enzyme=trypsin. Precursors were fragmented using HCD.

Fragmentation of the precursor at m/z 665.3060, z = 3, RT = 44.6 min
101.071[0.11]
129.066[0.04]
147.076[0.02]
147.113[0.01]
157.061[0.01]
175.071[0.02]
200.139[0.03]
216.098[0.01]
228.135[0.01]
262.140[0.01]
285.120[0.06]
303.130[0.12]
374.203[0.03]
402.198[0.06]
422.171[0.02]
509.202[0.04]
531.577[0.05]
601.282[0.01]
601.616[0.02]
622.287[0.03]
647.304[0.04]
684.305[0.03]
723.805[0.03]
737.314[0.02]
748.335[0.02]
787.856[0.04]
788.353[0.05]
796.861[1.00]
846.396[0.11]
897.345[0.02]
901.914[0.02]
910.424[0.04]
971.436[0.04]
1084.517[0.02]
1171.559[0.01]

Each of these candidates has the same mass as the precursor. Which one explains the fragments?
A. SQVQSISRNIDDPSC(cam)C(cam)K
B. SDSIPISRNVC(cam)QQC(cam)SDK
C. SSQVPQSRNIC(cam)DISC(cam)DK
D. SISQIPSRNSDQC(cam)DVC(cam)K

Choice C (SSQVPQSRNIC(cam)DISC(cam)DK). For the b and y ions, the match counts are 2 for A, 3 for B, 15 for C and 1 for D.

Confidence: 0.99
Annotation:
  147.113 y1
  262.140 y2
  422.171 y3
  509.202 y4
  622.287 y5
  737.314 y6
  897.345 y7
  684.305 y11^2
  748.335 y12^2
  796.861 y13^2
  846.396 y14^2
  910.424 y15^2
  175.071 b2
  303.130 b3
  402.198 b4
  787.856 y13-18^2
  788.353 y13-17^2
  901.914 y15-17^2
  157.061 b2-18
  285.120 b3-18
  147.076 a2
  374.203 a4
  200.139 QV-28 internal
  216.098 SQ internal
  228.135 QV internal
  101.071 imm Q